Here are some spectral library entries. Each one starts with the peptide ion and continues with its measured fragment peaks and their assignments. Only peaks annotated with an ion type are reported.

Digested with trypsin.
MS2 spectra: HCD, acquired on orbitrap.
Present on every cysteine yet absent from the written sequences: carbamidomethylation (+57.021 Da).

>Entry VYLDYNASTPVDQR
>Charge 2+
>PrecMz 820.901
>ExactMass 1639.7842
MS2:
136.076 / 74.5 imm Y
175.120 / 25.4 y1
235.144 / 78.4 a2
263.140 / 100.0 b2
303.177 / 95.2 y2
392.183 / 39.7 internal YLD
614.328 / 97.2 y5
715.361 / 29.8 y6
802.403 / 89.4 y7
873.435 / 62.6 y8
987.483 / 90.2 y9
1150.526 / 53.6 y10
1265.569 / 74.1 y11
1378.644 / 59.7 y12
$$$$
ID confidence: confident

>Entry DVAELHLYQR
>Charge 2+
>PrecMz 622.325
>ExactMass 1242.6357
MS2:
175.120 / 28.2 y1
187.108 / 100.0 a2
201.089 / 24.1 internal AE
215.103 / 72.7 b2
286.142 / 42.0 b3
303.179 / 17.4 y2
358.694 / 26.7 y5++
415.181 / 33.7 b4
415.242 / 28.9 y6++
466.244 / 38.1 y3
515.278 / 71.1 y8++
564.808 / 19.2 y9++
579.324 / 58.7 y4
665.320 / 25.0 b6
716.382 / 85.8 y5
829.476 / 65.3 y6
958.517 / 39.1 y7
1029.550 / 53.9 y8
$$$$
ID confidence: confident

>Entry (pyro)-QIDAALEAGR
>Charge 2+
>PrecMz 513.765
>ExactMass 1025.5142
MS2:
129.066 / 4.0 internal AG
157.133 / 8.2 internal AL-CO
158.092 / 16.7 y1-NH3
159.076 / 15.9 internal DA-CO
175.118 / 25.5 y1
185.129 / 5.6 internal AL
187.071 / 22.7 internal DA
197.128 / 63.5 a2
215.113 / 7.2 y2-NH3
225.122 / 38.5 b2
232.140 / 22.4 y2
258.106 / 4.6 internal DAA
286.152 / 6.7 y3-NH3
303.177 / 68.9 y3
340.149 / 100.0 b3
383.191 / 24.6 a4
411.186 / 77.7 b4
432.219 / 83.8 y4
482.223 / 14.3 b5
545.303 / 91.4 y5
616.342 / 63.9 y6
687.374 / 20.9 y7
802.401 / 8.4 y8
$$$$
ID confidence: confident

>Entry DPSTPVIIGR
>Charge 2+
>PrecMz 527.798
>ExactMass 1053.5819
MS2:
175.119 / 31.9 y1
185.093 / 23.1 a2
213.088 / 16.2 b2
232.141 / 10.5 y2
282.109 / 26.0 b3-H2O
310.211 / 12.3 internal PVI
327.721 / 16.2 y6++
383.157 / 18.9 b4-H2O
557.386 / 10.2 y5
654.429 / 100.0 y6
755.478 / 14.1 y7
842.520 / 21.6 y8
$$$$
ID confidence: confident